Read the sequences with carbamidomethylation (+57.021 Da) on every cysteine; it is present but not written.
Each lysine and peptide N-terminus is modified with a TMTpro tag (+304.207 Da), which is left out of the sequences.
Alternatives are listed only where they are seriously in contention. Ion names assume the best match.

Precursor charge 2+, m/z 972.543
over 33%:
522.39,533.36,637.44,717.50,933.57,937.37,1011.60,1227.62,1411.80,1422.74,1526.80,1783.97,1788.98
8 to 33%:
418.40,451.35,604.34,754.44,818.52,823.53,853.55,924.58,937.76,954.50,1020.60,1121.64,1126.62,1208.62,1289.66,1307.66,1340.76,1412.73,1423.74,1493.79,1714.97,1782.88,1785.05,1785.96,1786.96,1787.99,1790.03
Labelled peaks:
b1: 418.40
y1: 451.35
y2: 522.39
b2: 533.36
b3: 604.34
y3: 637.44
b4: 717.50
b5: 818.52
y5: 823.53
y6: 924.58
b6: 933.57
y7: 1011.60
b7: 1020.60
b8: 1121.64
y8: 1126.62
b9: 1208.62
y9: 1227.62
b10-H2O: 1289.66
b10: 1307.66
y10: 1340.76
y11: 1411.80
y11 13C: 1412.73
b11: 1422.74
b11 13C: 1423.74
b12: 1493.79
y12: 1526.80
Shortlist:
1) LDALTDSTSVDAK: 0.99
PTMs: only the fixed ones | Molecular formula: C71[13C]14H144N16[15N]4O30 | Theoretical neutral mass: 1943.0708 Da | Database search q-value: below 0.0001 | From protein: ATP synthase subunit delta (atpH, A0A291QG59) | Protein's organism: Streptomyces formicae | Precursor neutral mass: 1943.071 Da | Stretches of unproven order: none

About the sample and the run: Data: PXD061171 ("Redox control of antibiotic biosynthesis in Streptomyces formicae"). The sample originates from Streptomyces formicae. Protein digestion was performed with trypsin. Precursors were fragmented using CID; instrument: Orbitrap Eclipse. Fragment m/z values are accurate only to about 0.5.